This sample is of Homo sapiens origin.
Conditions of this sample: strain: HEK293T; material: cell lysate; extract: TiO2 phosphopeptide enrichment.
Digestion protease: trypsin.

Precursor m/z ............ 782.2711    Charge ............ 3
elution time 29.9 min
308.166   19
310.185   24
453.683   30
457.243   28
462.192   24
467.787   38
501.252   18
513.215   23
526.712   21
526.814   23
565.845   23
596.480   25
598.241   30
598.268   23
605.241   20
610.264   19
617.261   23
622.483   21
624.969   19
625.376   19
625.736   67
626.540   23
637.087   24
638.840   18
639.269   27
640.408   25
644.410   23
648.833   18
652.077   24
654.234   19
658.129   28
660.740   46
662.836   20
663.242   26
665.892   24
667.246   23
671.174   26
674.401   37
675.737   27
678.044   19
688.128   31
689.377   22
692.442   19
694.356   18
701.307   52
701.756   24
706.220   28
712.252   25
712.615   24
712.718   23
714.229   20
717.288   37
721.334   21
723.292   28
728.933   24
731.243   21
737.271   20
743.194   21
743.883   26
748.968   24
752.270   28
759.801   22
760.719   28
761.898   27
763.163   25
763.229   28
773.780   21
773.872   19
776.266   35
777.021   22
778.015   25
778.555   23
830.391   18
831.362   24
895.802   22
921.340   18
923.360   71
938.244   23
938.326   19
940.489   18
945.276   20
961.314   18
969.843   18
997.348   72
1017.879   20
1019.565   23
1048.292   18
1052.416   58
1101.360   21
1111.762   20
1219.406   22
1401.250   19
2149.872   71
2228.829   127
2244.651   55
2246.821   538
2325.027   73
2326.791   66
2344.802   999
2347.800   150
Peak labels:
m/z 457.243: y3
m/z 462.192: b7^2+
m/z 526.712: b8^2+
m/z 598.268: b5-H2O
m/z 625.736: b10-H3PO4^2+
m/z 701.307: y5
m/z 776.266: p-H2O^3+
m/z 895.802: b14-H3PO4^2+
m/z 923.360: b7
m/z 938.326: y14-H3PO4^2+
m/z 997.348: y7
m/z 1052.416: b8
m/z 1219.406: b9
m/z 2344.802: p
Plausible peptides:
  TNREDC[Carbamidomethyl]FES[Phospho]ES[Phospho]EDEFYK (high, 90%)
Molecular formula: C91H131N23O44P2S | Bond coverage: 6 of 16 | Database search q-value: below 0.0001 | Organism: Homo sapiens | Order not shown by the fragments: T1-F7, S11-E12, D13-E14, F15-K17